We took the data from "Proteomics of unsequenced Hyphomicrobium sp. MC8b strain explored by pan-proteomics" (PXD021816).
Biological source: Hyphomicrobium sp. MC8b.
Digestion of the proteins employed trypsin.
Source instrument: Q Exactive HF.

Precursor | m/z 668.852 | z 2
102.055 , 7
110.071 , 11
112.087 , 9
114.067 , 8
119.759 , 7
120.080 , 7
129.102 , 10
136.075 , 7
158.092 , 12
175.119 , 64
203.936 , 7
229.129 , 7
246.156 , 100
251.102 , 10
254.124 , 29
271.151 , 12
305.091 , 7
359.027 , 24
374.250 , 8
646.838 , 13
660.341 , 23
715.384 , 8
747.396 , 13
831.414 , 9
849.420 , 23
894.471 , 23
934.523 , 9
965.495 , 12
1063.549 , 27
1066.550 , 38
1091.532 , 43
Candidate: NRTAFTASIEAR, probability 0.99
Chemical formula: C56H93N19O19; Theoretical neutral mass: 1335.6895 Da; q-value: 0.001; Protein: 3,4-dihydroxy-2-butanone 4-phosphate synthase (ribB, N0BDR2); Location: 94-105
Explained peaks: 102.055: imm(E) | 112.087: imm(R-NH3) | 120.080: imm(F) | 158.092: y1-NH3 | 175.119: y1 | 229.129: y2-NH3 | 246.156: y2 | 254.124: b2-NH3 | 271.151: b2 | 660.341: precursor-NH3^2 | 747.396: y7 | 831.414: b8-H2O | 849.420: b8 | 894.471: y8 | 965.495: y9 | 1063.549: a10 | 1066.550: y10 | 1091.532: b10